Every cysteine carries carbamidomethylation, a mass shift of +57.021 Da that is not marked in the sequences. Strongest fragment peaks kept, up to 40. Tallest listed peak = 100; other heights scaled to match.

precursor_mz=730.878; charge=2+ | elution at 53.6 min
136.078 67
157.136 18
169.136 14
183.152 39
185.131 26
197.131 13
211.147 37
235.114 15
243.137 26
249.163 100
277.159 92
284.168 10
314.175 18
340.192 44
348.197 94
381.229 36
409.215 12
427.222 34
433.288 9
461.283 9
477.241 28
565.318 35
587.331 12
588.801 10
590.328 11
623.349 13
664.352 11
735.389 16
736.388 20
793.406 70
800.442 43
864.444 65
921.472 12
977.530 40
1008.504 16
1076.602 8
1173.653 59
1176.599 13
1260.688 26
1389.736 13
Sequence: IGNPASWAFAEAAR 0.90
Calculated monoisotopic mass: 1459.7208 Da
Intensity explained: 6%
Backbone bonds with an ion: 5 of 13
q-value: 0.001
Protein: Threonine synthase (thrC, A0A1D2LFQ4)
Neutral mass: 1459.741 Da
Ion assignments: 1008.504 [y9+], 735.389 [y7+], 1176.599 [y11+], 921.472 [y8+], 664.352 [y6+], 588.801 [y11++]
Probable co-eluting peptide: IYALEPLESPVLAGGNPSPHK [z=3] - 277.159 [b2+], 348.197 [b3+], 381.229 [y3+], 461.283 [b4+], 565.318 [y5+], 590.328 [b5+], 736.388 [y7+], 793.406 [y8+], 864.444 [y9+], 977.530 [y10+], 1076.602 [y11+], 1173.653 [y12+], 1260.688 [y13+], 1389.736 [y14+]

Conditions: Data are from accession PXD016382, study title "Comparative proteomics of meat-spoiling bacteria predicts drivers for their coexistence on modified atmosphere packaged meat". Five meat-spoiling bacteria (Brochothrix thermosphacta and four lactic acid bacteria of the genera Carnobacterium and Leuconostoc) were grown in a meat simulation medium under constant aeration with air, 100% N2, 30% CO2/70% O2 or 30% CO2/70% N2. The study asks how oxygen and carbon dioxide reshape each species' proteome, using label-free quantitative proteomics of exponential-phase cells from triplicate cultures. The sample: material: bacterial cells; medium: meat simulation medium; time: exponential growth phase. The proteins were cleaved with trypsin. Measured on Q Exactive HF-X (HCD).